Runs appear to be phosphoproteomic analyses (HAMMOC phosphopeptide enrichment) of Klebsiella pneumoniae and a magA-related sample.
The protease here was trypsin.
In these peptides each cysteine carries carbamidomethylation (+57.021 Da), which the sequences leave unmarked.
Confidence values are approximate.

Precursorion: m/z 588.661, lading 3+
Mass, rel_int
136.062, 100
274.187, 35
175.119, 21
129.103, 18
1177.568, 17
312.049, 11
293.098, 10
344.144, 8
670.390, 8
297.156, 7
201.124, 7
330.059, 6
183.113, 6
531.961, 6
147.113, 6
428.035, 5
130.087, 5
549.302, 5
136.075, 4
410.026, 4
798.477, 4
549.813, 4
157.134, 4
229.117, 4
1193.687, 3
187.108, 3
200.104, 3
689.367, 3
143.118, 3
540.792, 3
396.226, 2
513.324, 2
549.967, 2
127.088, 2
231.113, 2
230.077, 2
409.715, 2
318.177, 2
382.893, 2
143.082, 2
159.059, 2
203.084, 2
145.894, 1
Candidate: LDDVQPAQVKPLADVR, 90%
Chemical formula: C77H130N22O25
Bond coverage: 7 of 15
Measured neutral mass: 1762.961 Da
Marked peaks:
y1 175.119
y2 274.187
y6 670.390
y7 798.477
y11 1193.687
b2 229.117
b3 344.144
a2 201.124
int. QPA 297.156